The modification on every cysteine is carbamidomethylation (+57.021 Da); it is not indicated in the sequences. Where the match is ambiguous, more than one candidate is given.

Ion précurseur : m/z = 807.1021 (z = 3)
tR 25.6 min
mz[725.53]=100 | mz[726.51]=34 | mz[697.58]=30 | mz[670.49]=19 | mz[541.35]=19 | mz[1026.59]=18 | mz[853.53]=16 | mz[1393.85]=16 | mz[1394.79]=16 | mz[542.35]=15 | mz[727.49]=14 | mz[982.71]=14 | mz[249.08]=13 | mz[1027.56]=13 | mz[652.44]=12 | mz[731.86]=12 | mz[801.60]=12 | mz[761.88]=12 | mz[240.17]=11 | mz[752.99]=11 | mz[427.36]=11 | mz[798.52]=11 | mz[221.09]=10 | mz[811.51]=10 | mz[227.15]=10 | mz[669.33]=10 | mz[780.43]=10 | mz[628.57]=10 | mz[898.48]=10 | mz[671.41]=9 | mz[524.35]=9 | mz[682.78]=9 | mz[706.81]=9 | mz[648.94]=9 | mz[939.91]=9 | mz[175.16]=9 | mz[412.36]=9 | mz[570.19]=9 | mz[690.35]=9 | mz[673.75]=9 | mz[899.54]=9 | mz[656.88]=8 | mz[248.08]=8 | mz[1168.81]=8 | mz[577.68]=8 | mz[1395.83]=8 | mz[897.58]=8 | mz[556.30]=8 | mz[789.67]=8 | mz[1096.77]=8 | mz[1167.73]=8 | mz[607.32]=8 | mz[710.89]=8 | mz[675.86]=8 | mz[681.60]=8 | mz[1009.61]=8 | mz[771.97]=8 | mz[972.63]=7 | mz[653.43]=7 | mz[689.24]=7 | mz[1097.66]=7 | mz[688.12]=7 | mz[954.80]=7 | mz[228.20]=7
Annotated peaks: 175.16 [y1 +R], 541.35 [y5], 628.57 [y6 +S], 725.53 [y7 +P], 853.53 [y8 +K], 982.71 [y9 +E], 1167.73 [y11 +GQ], 648.94 [y12++ +E], 1393.85 [y13 +P], 697.58 [y13++], 761.88 [y14++ +E], 811.51 [y15++ +V], 1096.77 [y20++], 670.49 [b6], 798.52 [b7 +Q], 897.58 [b8 +V], 1026.59 [b9 +E], 752.99 [y14-H2O++], 652.44 [b6-H2O], 780.43 [b7-H2O], 1009.61 [b9-NH3], 427.36 [y4-NH3 or y8++], 524.35 [b5-H2O or y5-NH3], 939.91 [y17++ or b17++], 671.41 [b6 13C], 726.51 [y7 13C], 1027.56 [b9 13C], 1394.79 [y13 13C]
Possible identities: {"KVKDAQQVEPEGQEKPSPAVVR": "confident, 99%"}
Theoretical neutral mass: 2418.2867 Da
Protein's organism: Mus musculus
Order not shown by the fragments: K1-V2, K3-Q6, G12-Q13, P18-V21

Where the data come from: Sample organism: Mus musculus. Protein cleavage by trypsin. Fragment masses are of low resolution, good to about 0.5 m/z.